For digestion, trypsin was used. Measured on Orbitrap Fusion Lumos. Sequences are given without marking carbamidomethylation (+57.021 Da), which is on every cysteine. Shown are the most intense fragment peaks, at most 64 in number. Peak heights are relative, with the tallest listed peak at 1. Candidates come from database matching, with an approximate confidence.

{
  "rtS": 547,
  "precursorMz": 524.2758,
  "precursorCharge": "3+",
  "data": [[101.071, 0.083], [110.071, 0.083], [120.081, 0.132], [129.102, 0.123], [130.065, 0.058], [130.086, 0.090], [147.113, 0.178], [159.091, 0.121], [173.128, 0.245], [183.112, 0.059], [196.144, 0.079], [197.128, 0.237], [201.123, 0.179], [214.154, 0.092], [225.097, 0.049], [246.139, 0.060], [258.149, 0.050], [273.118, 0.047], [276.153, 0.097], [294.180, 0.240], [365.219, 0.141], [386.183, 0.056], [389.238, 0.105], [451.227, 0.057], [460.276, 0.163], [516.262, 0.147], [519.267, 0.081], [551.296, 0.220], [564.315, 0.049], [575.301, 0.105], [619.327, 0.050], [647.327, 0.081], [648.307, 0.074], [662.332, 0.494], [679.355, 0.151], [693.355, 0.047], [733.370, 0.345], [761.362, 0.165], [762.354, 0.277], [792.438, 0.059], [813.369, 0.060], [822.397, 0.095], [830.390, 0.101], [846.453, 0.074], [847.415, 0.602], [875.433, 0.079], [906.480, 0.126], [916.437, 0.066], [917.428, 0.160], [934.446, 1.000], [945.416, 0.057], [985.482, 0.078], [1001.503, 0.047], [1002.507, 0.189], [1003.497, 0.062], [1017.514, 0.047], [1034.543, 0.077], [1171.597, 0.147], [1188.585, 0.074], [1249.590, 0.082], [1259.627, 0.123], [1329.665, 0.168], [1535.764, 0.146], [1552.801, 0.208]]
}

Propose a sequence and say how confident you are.
QLASHQNIQWAFK (prob. 99%)

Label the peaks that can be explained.
101.071 -> a1, 110.071 -> imm(H), 120.081 -> imm(F), 129.102 -> y1-H2O, 130.086 -> y1-NH3, 147.113 -> y1, 159.091 -> imm(W), 183.112 -> y3++, 214.154 -> a2, 225.097 -> internal-SH, 276.153 -> y4++, 294.180 -> y2, 365.219 -> y3, 386.183 -> internal-QWA, 519.267 -> b5-H2O, 551.296 -> y4, 647.327 -> b6-H2O, 648.307 -> b6-NH3, 662.332 -> y5-NH3, 679.355 -> y5, 761.362 -> b7-H2O, 762.354 -> b7-NH3, 792.438 -> y6, 875.433 -> b8-NH3, 906.480 -> y7, 1002.507 -> b9-H2O, 1003.497 -> b9-NH3, 1017.514 -> y8-NH3, 1034.543 -> y8, 1171.597 -> y9, 1188.585 -> b10-H2O, 1259.627 -> b11-H2O, 1329.665 -> y11

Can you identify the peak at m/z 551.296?
The peak at m/z 551.296 belongs to y4, i.e. the last 4 residues (WAFK), charge 1+.

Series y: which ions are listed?
y1, y2, y3, y4, y5, y6, y7, y8, y9 and y11.